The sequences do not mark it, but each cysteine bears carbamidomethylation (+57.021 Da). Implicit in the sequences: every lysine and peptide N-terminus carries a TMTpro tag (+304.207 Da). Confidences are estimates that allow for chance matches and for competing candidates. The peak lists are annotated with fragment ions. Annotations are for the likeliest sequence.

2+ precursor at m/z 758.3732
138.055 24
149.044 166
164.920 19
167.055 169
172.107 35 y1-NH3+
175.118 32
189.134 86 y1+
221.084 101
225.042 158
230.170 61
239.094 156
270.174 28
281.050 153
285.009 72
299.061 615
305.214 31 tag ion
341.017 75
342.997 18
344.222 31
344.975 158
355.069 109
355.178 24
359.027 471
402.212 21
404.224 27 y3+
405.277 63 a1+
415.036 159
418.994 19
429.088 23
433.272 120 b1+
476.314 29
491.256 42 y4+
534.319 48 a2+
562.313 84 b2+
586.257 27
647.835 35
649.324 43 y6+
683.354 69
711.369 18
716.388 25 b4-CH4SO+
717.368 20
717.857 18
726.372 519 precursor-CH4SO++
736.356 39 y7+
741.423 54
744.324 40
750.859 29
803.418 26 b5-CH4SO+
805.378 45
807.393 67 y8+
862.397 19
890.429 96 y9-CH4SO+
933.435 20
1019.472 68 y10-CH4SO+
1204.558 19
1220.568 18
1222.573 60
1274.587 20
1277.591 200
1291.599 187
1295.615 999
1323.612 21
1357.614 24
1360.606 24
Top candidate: QEM[+15.9949]ASASSSQR[+14.0157] (confidence 40%)

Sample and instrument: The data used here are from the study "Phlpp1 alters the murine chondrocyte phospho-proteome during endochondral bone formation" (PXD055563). Sample from Mus musculus. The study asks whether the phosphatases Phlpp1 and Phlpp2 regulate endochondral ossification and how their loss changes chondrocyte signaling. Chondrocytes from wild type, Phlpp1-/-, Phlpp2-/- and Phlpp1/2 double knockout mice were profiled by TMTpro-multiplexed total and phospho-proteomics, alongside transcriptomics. Sample details: material: chondrocytes; extract: total protein (unenriched); fraction: 11. Protease: trypsin. Acquisition instrument: Orbitrap Fusion Lumos.